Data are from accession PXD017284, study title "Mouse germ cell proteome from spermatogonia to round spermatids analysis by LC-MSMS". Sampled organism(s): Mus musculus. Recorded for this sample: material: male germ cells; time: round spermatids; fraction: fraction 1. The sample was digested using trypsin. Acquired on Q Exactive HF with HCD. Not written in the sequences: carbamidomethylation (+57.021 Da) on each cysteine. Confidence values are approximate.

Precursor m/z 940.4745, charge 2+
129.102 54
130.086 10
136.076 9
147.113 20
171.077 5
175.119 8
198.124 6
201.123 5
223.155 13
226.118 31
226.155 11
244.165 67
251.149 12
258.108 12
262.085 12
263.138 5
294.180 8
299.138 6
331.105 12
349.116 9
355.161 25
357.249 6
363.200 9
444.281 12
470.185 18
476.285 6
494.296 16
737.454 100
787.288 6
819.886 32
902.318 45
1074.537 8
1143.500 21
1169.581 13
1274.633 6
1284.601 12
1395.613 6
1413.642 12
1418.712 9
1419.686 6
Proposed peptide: LKPQEN[Deamidated]GMEDPPVSLPK
Match confidence: confident, 98%
Not ruled out: none found
Formula: C82H134N20O28S
Monoisotopic mass: 1878.9397 Da
Mass error: -2.8 ppm
Bond coverage: 9 of 16
Taxon: Mus musculus
Order not shown by the fragments: L1-K2, P3-Q4, G7-D10, P11-V13
Interpreted peaks:
147.113  y1
244.165  y2
357.249  y3
444.281  y4
737.454  y7
1169.581  y11
1284.601  y12
1413.642  y13
819.886  y15²⁺
1143.500  b10
129.102  y1-H2O
130.086  y1-NH3
226.155  y2-H2O
198.124  int(PQ-CO)
201.123  int(SL)
226.118  int(PQ)
258.108  int(QE)
294.180  int(PPV)
355.161  int(PQE)
470.185  int(PQEN[Deamidated])
494.296  int(PPVSL)